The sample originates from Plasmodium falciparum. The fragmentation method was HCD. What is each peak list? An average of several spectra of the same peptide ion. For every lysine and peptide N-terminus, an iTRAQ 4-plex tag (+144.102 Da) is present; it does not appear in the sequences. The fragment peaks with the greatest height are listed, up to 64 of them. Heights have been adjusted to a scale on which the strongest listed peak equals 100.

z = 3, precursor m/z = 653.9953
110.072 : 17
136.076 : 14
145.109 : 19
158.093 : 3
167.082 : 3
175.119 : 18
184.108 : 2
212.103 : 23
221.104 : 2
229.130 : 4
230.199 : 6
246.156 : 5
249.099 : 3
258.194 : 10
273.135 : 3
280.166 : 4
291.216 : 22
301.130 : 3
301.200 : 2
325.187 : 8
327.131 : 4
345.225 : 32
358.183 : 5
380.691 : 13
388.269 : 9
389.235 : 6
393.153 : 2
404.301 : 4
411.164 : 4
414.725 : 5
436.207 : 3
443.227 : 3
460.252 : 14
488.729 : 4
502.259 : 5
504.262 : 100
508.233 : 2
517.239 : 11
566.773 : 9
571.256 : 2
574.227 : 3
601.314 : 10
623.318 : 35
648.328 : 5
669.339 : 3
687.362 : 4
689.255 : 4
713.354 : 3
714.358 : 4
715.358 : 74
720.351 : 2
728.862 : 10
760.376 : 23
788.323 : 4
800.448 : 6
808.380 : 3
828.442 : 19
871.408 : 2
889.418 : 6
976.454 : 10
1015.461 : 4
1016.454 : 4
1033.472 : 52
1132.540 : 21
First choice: IMDPNIVGSEHYDVAR
Confidence in the match: 0.99
Modified residues: only the fixed ones; Molecular formula: C82[13C]3H134N23[15N]O27S; Share of listed intensity explained: 87%; Bonds covered: 15 of 15
Marked peaks:
110.072 : 17 [Imm-H]
136.076 : 14 [Imm-Y]
145.109 : 19 [intact tag]
158.093 : 3 [y1-NH3+]
167.082 : 3 [n/a]
175.119 : 18 [y1+]
184.108 : 2 [internal PN-CO]
212.103 : 23 [internal PN]
221.104 : 2 [n/a]
229.130 : 4 [y2-NH3+]
230.199 : 6 [a1+]
246.156 : 5 [y2+]
249.099 : 3 [n/a]
258.194 : 10 [b1+]
273.135 : 3 [internal HY-CO]
280.166 : 4 [n/a]
291.216 : 22 [n/a]
301.130 : 3 [internal HY]
301.200 : 2 [n/a]
325.187 : 8 [internal PNI]
327.131 : 4 [internal DPN]
345.225 : 32 [y3+]
358.183 : 5 [n/a]
380.691 : 13 [y6++]
388.269 : 9 [n/a]
389.235 : 6 [b2+]
393.153 : 2 [n/a]
404.301 : 4 [n/a]
411.164 : 4 [internal GSEH]
414.725 : 5 [n/a]
436.207 : 3 [y7-H2O++]
443.227 : 3 [y4-NH3+]
460.252 : 14 [y4+]
488.729 : 4 [y8++]
502.259 : 5 [n/a]
504.262 : 100 [b3+]
508.233 : 2 [y9-H2O++]
517.239 : 11 [y9++]
566.773 : 9 [y10++]
571.256 : 2 [n/a]
574.227 : 3 [n/a]
601.314 : 10 [b4+]
623.318 : 35 [y5+]
648.328 : 5 [n/a]
669.339 : 3 [b11++]
687.362 : 4 [a5+]
689.255 : 4 [n/a]
713.354 : 3 [n/a]
714.358 : 4 [n/a]
715.358 : 74 [b5+]
720.351 : 2 [y13-NH3++]
728.862 : 10 [y13++]
760.376 : 23 [y6+]
788.323 : 4 [n/a]
800.448 : 6 [a6+]
808.380 : 3 [b13++]
828.442 : 19 [b6+]
871.408 : 2 [y7-H2O+]
889.418 : 6 [y7+]
976.454 : 10 [y8+]
1015.461 : 4 [y9-H2O+]
1016.454 : 4 [y9-NH3+]
1033.472 : 52 [y9+]
1132.540 : 21 [y10+]